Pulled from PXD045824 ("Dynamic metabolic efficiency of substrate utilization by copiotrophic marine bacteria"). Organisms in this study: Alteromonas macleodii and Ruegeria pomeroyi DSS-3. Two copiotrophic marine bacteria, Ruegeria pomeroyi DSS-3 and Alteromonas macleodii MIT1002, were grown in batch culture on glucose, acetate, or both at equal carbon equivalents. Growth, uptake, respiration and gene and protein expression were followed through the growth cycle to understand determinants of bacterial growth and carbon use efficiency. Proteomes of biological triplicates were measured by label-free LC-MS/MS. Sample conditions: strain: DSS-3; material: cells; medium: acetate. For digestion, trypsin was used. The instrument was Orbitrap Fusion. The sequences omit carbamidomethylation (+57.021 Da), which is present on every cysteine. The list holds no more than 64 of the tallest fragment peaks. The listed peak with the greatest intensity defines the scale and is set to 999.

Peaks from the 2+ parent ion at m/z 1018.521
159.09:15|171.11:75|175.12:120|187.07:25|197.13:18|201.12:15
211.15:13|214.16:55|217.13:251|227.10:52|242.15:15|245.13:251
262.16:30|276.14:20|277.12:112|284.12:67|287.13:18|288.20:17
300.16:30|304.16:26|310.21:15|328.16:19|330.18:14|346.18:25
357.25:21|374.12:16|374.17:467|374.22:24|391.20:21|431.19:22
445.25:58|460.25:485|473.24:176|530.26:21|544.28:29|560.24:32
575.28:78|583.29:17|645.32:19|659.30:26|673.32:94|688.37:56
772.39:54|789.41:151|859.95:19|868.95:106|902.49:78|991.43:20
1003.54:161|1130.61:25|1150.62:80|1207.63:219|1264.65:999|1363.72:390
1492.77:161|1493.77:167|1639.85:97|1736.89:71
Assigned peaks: 171.11 (b2), 175.12 (y1), 187.07 (int GE), 217.13 (int PF-CO), 227.10 (int EP), 245.13 (int PF), 277.12 (int FE), 284.12 (int GEP), 287.13 (y2-NH3), 300.16 (b3), 304.16 (y2), 374.17 (int EPF), 431.19 (int GEPF), 460.25 (y4), 473.24 (int PFEV), 530.26 (int PFEVG), 544.28 (b5), 575.28 (y5), 645.32 (a6), 673.32 (b6), 688.37 (y6), 772.39 (b7), 789.41 (y7), 859.95 (y16-H2O++), 868.95 (y16++), 902.49 (y8), 1003.54 (y9), 1150.62 (y10), 1207.63 (y11), 1264.65 (y12), 1363.72 (y13), 1492.77 (y14), 1493.77 (y14 isotope), 1639.85 (y15), 1736.89 (y16)
Peptide: LGEPFEVGGFTLTLDGVER
Reliability: 0.50
Alternatives: IGEPFEVGGFTLTLDGVER, probability 0.50
Leucine and isoleucine cannot be told apart here.
Measured neutral mass: 2035.027 Da